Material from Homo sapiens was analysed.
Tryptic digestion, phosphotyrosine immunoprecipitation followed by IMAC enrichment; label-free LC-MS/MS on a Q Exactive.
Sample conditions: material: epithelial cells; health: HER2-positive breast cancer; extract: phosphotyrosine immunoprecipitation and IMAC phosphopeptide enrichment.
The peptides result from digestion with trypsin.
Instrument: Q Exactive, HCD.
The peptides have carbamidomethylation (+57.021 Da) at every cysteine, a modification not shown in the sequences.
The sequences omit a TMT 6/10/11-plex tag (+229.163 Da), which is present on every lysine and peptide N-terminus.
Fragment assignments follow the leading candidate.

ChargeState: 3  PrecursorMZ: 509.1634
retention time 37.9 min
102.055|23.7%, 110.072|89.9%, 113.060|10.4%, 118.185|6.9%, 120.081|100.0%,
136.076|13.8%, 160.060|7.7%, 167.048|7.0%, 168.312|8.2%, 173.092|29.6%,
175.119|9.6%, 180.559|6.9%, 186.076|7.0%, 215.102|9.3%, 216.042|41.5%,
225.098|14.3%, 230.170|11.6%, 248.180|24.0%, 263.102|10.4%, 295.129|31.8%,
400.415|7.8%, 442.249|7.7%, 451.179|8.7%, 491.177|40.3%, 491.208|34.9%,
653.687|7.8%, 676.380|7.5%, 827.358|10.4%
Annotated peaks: no ion series assigned
Possible sequences: no reliable match